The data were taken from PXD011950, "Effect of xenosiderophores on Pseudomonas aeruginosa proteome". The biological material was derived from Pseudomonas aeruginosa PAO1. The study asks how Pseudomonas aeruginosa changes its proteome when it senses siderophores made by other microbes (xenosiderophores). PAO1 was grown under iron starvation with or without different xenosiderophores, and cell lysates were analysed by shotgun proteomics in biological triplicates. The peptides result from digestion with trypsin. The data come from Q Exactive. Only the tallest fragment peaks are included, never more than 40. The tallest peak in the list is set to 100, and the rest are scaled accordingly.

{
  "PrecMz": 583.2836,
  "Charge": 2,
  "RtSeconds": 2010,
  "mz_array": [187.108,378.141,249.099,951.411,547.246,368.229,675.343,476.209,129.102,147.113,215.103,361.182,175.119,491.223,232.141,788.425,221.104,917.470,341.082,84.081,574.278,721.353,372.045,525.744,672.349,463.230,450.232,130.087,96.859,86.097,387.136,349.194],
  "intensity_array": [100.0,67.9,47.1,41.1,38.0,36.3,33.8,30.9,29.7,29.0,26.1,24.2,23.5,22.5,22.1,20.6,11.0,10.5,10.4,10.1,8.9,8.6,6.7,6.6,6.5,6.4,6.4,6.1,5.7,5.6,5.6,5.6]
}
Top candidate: [Gln->pyro-Glu]-QHELKADEGR
Assignment confidence: confident
Modified residues: cyclisation to pyroglutamate on the N-terminus
Monoisotopic mass: 1164.5523 Da
Mass error: +0.3 ppm
Intensity explained: 56%
Protein: Trigger factor (tig, Q9I2U2)
Precursor neutral mass: 1164.553 Da
Order not fixed by the main ion series: Q1-H2
Assigned peaks:
84.081 → immonium K-NH3
86.097 → immonium L/I
175.119 → y_1
221.104 → a_2
232.141 → y_2
249.099 → b_2
361.182 → y_3
378.141 → b_3
450.232 → y_8-H2O(2+)
463.230 → a_4
476.209 → y_4
491.223 → b_4
547.246 → y_5
574.278 → parent-H2O(2+)
672.349 → b_6-H2O
675.343 → y_6
788.425 → y_7
917.470 → y_8